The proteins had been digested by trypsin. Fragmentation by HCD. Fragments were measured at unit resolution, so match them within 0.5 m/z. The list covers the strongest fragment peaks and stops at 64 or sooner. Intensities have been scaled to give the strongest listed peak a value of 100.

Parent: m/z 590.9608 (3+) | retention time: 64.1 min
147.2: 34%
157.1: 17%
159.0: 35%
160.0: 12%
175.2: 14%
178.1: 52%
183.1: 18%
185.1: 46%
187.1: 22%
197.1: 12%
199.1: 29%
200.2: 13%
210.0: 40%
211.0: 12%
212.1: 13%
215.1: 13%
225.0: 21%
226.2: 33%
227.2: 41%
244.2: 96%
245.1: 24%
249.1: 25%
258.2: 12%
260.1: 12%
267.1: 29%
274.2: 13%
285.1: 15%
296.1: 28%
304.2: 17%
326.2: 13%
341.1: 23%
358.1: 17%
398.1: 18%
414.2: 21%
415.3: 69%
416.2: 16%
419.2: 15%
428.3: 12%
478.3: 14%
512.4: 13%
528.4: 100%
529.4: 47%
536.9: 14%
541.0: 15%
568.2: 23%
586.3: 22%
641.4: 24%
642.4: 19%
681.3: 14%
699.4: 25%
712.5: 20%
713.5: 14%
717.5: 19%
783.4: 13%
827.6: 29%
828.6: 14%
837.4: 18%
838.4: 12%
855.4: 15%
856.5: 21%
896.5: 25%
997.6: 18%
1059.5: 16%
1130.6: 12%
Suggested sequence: EHFGDLSSADAILGNPK
Confidence in the match: 0.99
Calculated mass: 1769.8584 Da; Precursor error: +1.2 ppm; Intensity explained: 49%; Bond coverage: 12 of 16; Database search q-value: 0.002
Matched peaks: 147.2 is y1+; 226.2 is y2-H2O+; 227.2 is y2-NH3+ or b4-H2O++; 244.2 is y2+; 249.1 is b2-H2O+; 267.1 is b2+; 358.1 is y3+; 414.2 is b3+; 415.3 is y4+; 416.2 is y4+ isotope; 428.3 is b8-H2O++; 528.4 is y5+; 529.4 is y5+ isotope; 536.9 is y11++; 586.3 is b5+; 641.4 is y6+; 681.3 is b6-H2O+; 699.4 is b6+; 712.5 is y7+; 827.6 is y8+; 828.6 is y8+ isotope; 855.4 is b8-H2O+; 1059.5 is b10+; 1130.6 is b11+